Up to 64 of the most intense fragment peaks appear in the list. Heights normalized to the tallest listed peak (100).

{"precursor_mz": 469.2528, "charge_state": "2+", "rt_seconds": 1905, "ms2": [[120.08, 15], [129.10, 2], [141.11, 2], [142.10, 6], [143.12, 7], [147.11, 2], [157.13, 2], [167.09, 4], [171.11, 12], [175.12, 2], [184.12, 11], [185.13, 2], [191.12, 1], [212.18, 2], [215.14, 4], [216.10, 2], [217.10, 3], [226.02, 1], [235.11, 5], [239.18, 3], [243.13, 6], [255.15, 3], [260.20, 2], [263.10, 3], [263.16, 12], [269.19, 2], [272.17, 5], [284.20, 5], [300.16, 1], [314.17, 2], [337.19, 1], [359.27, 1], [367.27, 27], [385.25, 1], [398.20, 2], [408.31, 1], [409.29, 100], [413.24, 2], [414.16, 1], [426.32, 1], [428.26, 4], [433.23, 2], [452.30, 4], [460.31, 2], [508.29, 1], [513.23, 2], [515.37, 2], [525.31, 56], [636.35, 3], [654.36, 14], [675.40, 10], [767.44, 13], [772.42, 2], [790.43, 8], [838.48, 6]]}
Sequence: FDSQTVLK (prob. 0.90)
Residues the ladder does not order: S3-Q4
Marked peaks: y1 (147.11); y2 (260.20); y3 (359.27); y4 (460.31); y6 (675.40); y7 (790.43); b2 (263.10); y1-18 (129.10); y7-18 (772.42); a2 (235.11); imm(F) (120.08)
Another precursor seems to contribute: VAIEPGVPR (2+, m/z 469.28): b2 (171.11); y1 (175.12); y2 (272.17); b3 (284.20); b4 (413.24); y4 (428.26); y5 (525.31); y6 (654.36); y7 (767.44); y8 (838.48)

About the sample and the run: The sample originates from Mus musculus. Experimental condition: material: kidney; time: adult; extract: 80S ribosome (monosome) proteins. Peptides were generated by digestion with trypsin. The fragmentation method was HCD, and the measurements were made on Orbitrap Fusion Lumos.